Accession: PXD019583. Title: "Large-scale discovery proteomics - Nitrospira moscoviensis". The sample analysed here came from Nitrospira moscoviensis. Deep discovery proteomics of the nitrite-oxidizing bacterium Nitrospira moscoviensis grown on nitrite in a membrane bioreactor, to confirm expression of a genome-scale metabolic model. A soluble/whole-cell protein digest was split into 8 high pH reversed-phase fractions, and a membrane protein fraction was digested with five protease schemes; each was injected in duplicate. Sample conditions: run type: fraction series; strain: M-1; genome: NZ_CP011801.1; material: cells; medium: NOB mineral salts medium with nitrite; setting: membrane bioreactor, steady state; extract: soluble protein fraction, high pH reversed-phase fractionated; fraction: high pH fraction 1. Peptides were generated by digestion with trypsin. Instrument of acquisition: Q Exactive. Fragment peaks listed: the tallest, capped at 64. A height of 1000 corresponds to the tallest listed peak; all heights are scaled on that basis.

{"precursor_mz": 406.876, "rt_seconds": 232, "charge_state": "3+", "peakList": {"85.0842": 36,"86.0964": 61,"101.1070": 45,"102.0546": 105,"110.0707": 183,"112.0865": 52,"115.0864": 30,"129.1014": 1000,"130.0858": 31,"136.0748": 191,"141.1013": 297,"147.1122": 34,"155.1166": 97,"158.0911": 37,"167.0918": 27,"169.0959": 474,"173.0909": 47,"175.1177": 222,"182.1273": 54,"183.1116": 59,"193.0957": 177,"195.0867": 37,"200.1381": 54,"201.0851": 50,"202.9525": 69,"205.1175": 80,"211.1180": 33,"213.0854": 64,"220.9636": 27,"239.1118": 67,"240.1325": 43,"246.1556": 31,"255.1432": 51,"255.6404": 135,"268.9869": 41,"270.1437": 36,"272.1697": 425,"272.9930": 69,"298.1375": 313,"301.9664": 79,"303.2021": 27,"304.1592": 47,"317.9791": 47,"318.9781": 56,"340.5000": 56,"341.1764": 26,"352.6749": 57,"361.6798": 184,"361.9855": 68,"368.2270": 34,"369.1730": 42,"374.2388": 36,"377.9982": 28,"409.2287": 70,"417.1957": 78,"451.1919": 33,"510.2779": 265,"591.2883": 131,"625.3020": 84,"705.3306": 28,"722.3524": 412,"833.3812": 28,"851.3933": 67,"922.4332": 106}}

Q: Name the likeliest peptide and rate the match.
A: KAPAEPDTHPR
Match confidence: firm, 99%
Other contenders: none

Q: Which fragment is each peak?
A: [(175.1177, "y(1)"), (272.1697, "y(2)"), (409.2287, "y(3)"), (205.1175, "y(3)++"), (510.2779, "y(4)"), (255.6404, "y(4)++"), (625.3020, "y(5)"), (722.3524, "y(6)"), (361.6798, "y(6)++"), (851.3933, "y(7)"), (922.4332, "y(8)"), (340.5000, "y(9)+++"), (200.1381, "b(2)"), (368.2270, "b(4)"), (158.0911, "y(1)-NH3"), (255.1432, "y(2)-NH3"), (705.3306, "y(6)-NH3"), (352.6749, "y(6)-H2O++"), (833.3812, "y(7)-H2O"), (417.1957, "y(7)-H2O++"), (182.1273, "b(2)-H2O"), (183.1116, "b(2)-NH3"), (240.1325, "b(5)-H2O++"), (101.1070, "a(1)"), (141.1013, "internal AP-CO"), (169.0959, "internal AP"), (173.0909, "internal AE-CO"), (201.0851, "internal AE"), (211.1180, "internal TH-CO"), (213.0854, "internal PD"), (239.1118, "internal TH"), (298.1375, "internal PAE"), (369.1730, "internal APAE"), (451.1919, "internal PDTH"), (102.0546, "Imm-E"), (110.0707, "Imm-H"), (112.0865, "Imm-R-NH3")]